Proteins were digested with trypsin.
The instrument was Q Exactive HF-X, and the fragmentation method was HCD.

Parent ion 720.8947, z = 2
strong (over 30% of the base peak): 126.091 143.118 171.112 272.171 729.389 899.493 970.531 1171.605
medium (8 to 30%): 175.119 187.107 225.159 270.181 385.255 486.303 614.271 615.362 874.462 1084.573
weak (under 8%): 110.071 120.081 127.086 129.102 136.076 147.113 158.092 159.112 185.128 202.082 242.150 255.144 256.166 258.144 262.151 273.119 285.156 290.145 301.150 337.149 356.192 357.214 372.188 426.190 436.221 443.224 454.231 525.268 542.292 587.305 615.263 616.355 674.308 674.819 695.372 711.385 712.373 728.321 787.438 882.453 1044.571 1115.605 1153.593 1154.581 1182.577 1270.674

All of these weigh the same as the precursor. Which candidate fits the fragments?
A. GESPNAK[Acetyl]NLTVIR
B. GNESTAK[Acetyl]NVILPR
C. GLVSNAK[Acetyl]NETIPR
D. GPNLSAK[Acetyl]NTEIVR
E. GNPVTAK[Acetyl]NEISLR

Option C: GLVSNAK[Acetyl]NETIPR. Matched b and y ions per candidate: 2 for A, 3 for B, 14 for C, 1 for D and 2 for E.

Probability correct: 99%
Peak annotations:
126.091 → imm(K(ac)-NH3)
143.118 → a2+
158.092 → y1-NH3+
159.112 → internal VS-CO
171.112 → b2+
175.119 → y1+
187.107 → internal VS
202.082 → internal SN
242.150 → internal AK[Acetyl]
255.144 → y2-NH3+
270.181 → b3+
272.171 → y2+
273.119 → internal SNA
285.156 → internal K[Acetyl]N
301.150 → internal VSN
356.192 → y6-H2O++
357.214 → b4+
372.188 → internal VSNA
385.255 → y3+
443.224 → internal SNAK[Acetyl]
454.231 → b5-NH3+
486.303 → y4+
525.268 → b6-NH3+
542.292 → b6+
695.372 → b7-NH3+
712.373 → parent-NH3++
729.389 → y6+
899.493 → y7+
970.531 → y8+
1084.573 → y9+
1153.593 → y10-H2O+
1154.581 → y10-NH3+
1171.605 → y10+
1270.674 → y11+